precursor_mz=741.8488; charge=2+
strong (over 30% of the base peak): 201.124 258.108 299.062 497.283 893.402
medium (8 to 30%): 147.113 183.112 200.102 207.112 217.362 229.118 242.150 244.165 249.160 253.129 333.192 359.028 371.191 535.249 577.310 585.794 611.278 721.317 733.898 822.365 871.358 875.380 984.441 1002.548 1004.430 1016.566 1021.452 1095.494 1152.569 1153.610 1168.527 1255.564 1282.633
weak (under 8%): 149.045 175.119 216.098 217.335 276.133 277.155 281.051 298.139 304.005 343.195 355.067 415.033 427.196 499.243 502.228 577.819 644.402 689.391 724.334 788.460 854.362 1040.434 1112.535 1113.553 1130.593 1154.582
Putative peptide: AADLQLEMTQEPH 90%
Molecular formula: C62H99N17O23S; Monoisotopic mass: 1481.6820 Da; Share of listed intensity explained: 14%; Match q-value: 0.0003; Protein match: Branched-chain-amino-acid aminotransferase, mitochondrial (BCAT2, Q5EA40); Protein positions: 34-46; Taxon: Bos taurus; Precursor neutral mass: 1481.683 Da
Peaks accounted for:
253.129 y2
611.278 y5
871.358 y7
984.441 y8
258.108 b3
371.191 b4
343.195 a4

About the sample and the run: Sample source (organism): Bos taurus. The sample: material: testes parenchyma. Digestion enzyme: trypsin. The instrument in this experiment was Q Exactive; ions were fragmented by HCD.